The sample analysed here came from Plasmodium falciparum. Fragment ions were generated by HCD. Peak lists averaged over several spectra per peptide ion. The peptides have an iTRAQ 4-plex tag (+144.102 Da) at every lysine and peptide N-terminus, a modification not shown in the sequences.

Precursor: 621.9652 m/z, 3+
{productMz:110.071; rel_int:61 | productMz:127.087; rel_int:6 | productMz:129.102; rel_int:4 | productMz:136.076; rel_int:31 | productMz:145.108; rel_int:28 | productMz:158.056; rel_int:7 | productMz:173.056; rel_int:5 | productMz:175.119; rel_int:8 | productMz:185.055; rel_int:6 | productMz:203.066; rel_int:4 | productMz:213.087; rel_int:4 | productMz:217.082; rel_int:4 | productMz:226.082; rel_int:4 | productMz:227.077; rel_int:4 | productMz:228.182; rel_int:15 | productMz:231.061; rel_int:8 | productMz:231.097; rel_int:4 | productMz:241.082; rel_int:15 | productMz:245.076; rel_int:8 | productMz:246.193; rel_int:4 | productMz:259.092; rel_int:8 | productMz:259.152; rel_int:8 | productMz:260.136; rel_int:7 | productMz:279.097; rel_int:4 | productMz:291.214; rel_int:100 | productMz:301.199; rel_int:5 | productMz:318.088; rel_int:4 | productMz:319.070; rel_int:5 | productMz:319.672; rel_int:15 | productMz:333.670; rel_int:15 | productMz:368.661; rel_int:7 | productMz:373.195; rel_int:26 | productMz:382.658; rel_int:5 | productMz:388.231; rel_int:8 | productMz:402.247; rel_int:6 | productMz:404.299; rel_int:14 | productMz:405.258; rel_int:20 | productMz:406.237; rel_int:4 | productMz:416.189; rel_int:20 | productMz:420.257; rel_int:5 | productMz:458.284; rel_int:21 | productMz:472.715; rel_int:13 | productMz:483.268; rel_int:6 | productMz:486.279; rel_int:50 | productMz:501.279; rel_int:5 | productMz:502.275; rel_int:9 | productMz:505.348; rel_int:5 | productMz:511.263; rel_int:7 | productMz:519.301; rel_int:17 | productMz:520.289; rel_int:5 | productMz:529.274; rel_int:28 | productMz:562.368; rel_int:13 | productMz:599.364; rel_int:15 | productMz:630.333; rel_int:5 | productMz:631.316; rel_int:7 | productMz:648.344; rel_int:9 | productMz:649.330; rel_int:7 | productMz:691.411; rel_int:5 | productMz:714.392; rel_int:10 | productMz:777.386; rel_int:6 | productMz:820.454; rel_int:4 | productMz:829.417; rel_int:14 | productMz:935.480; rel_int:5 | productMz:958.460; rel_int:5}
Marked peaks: [(291.214, "y1"), (405.258, "y2"), (519.301, "y3"), (648.344, "y4"), (777.386, "y5"), (259.152, "b1"), (373.195, "b2"), (486.279, "b3"), (599.364, "b4"), (714.392, "b5"), (829.417, "b6"), (958.460, "b7"), (388.231, "y2-17"), (502.275, "y3-17"), (630.333, "y4-18"), (631.316, "y4-17"), (458.284, "a3"), (203.066, "int. DD-28"), (217.082, "int. DE-28"), (231.061, "int. DD"), (231.097, "int. EE-28"), (241.082, "int. EE-18"), (245.076, "int. DE"), (259.092, "int. EE"), (145.108, "tag ion")]
Best match: NNLIDDEEEENNK
How sure: 99%
PTMs: only the fixed ones
Calculated monoisotopic mass: 1862.8737 Da
Matched intensity: 52%
Bond coverage: 12 of 12